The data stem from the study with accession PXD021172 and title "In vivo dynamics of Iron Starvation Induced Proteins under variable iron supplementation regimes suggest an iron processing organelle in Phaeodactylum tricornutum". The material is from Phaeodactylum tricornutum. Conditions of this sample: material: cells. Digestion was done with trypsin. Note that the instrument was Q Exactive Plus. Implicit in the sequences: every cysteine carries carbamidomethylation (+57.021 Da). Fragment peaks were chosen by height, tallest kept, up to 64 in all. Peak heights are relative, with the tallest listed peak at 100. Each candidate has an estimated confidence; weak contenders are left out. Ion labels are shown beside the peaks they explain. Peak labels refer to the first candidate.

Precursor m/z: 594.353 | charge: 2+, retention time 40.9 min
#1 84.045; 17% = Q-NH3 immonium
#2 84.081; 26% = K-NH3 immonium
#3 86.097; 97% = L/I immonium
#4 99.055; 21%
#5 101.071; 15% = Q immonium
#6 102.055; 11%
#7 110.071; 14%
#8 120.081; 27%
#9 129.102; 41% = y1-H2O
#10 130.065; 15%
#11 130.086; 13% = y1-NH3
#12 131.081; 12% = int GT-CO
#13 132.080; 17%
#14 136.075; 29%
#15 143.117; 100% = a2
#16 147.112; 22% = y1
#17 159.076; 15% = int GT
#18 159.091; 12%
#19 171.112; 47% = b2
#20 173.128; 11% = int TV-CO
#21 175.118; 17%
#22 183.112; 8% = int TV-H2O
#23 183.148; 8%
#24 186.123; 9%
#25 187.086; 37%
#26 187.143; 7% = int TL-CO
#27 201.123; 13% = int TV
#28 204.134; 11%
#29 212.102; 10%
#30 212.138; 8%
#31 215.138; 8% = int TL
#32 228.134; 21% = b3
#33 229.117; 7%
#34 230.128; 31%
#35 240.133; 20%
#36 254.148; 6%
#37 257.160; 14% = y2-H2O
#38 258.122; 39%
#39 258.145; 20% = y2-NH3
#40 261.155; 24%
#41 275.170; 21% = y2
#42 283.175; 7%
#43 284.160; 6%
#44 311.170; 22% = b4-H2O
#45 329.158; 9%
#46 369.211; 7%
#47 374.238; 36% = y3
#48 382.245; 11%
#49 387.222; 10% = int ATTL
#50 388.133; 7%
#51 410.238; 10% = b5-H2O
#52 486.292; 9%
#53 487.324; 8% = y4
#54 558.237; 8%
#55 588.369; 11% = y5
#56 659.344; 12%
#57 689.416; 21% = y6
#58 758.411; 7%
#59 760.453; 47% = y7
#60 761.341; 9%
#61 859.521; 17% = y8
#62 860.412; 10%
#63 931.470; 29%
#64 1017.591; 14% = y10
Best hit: GLGTVATTLVQK
Confidence in the match: secure, 99%
PTMs: none; Molecular formula: C52H94N14O17; Bond coverage: 10 of 11; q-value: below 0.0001; Protein: Translation initiation factor IF-2, chloroplastic (PTTT1_LOCUS47509, A0A8J9XBY4); Organism: Phaeodactylum tricornutum; Neutral mass: 1186.691 Da